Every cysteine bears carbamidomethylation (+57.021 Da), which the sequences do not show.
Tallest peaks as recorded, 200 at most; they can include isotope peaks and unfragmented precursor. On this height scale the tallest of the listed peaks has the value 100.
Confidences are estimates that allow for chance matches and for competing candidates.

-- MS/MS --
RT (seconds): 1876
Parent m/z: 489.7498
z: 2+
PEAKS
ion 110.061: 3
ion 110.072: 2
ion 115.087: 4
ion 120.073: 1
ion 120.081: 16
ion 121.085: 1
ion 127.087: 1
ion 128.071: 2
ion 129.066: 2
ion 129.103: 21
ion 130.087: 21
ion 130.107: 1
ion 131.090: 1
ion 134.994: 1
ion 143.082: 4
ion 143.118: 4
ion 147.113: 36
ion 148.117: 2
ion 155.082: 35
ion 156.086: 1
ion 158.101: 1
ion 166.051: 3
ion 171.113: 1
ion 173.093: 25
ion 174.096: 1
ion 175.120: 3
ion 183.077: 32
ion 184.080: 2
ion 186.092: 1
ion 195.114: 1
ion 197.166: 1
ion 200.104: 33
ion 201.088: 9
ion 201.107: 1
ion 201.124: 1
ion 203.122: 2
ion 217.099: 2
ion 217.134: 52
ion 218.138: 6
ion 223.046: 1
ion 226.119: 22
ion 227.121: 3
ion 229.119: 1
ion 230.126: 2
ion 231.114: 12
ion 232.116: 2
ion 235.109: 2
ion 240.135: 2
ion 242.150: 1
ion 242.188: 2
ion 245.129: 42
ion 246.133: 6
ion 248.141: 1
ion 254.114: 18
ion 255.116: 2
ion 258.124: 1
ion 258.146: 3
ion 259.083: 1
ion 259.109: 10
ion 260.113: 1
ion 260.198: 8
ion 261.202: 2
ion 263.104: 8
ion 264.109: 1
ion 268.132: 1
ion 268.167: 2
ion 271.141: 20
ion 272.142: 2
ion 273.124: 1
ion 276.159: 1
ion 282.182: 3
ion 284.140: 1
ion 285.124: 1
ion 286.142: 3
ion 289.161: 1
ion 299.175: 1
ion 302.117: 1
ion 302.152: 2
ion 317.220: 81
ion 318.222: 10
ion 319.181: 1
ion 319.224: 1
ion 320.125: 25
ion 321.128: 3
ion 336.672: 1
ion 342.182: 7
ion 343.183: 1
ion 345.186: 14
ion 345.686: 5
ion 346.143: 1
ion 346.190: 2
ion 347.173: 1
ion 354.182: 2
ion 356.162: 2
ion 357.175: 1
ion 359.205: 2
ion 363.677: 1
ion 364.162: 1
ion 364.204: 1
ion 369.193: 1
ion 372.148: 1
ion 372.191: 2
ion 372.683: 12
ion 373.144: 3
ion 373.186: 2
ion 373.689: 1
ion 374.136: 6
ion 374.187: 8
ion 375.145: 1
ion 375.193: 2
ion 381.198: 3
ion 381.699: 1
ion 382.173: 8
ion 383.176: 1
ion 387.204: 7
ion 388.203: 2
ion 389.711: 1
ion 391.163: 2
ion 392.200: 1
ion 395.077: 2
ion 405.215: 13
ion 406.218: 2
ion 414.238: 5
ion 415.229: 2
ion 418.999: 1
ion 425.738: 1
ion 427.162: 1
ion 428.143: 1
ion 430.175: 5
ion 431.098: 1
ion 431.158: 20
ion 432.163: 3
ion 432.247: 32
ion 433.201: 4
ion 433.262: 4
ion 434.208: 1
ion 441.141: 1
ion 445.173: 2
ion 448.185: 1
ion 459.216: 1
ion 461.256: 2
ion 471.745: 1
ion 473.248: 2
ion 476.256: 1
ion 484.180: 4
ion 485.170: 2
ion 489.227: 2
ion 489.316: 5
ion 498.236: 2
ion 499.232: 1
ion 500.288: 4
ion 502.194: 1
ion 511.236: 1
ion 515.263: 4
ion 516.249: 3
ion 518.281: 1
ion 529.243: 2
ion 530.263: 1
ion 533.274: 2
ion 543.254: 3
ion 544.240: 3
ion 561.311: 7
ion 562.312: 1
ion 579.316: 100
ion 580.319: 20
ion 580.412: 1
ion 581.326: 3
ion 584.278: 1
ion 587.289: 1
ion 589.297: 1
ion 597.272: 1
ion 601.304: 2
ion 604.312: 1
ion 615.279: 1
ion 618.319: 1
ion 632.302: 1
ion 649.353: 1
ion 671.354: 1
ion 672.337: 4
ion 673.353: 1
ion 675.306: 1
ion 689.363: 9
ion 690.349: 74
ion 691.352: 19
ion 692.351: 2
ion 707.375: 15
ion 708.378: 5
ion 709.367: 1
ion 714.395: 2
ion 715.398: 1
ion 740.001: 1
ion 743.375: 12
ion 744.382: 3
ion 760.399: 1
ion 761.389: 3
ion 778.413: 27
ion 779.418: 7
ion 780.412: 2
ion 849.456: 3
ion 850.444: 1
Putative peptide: EAAQFDGLK
Est. probability: 99%
Lower-ranked matches: nothing close
PTMs: none
Molecular formula: C43H67N11O15
Precursor error: +3.3 ppm
Intensity explained: 63%
Taxon: Homo sapiens
Ion assignments:
115.09: internal-AA-CO
120.08: immonium F
121.09: immonium F 13C
129.10: y1-H2O
130.09: y1-NH3
130.11: y1-H2O 13C
131.09: y1-NH3 13C
143.08: internal-AA
143.12: internal-GL-CO
147.11: y1
148.12: y1 13C
171.11: internal-GL
173.09: a2
174.10: a2 13C
183.08: b2-H2O
184.08: b2-H2O 13C
200.10: internal-AQ
201.09: b2
201.11: internal-AQ 13C
235.11: internal-FD-CO
242.19: y2-H2O
254.11: b3-H2O
255.12: b3-H2O 13C
260.20: y2
261.20: y2 13C
263.10: internal-FD
264.11: internal-FD 13C
271.14: internal-AAQ
272.14: internal-AAQ 13C
286.14: internal-DGL
317.22: y3
318.22: y3 13C
319.22: y3 13C2
320.13: internal-FDG
321.13: internal-FDG 13C
345.19: y6-H2O 2+
345.69: y6-H2O 2+ 13C
346.19: y6-H2O 2+ 13C2
347.17: internal-AQF
381.20: y7-NH3 2+
381.70: y7-NH3 2+ 13C
382.17: b4-H2O
383.18: b4-H2O 13C
389.71: y7 2+
391.16: internal-QFD
414.24: y4-H2O
432.25: y4
448.19: internal-QFDG
529.24: b5-H2O
579.32: y5
580.32: y5 13C
581.33: y5 13C2
689.36: y6-H2O
690.35: y6-NH3
691.35: y6-NH3 13C
692.35: y6-NH3 13C2
707.38: y6
708.38: y6 13C
760.40: y7-H2O
761.39: y7-NH3
778.41: y7
779.42: y7 13C
849.46: y8

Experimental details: Organism of origin: Homo sapiens. The experiment used HCD for fragmentation.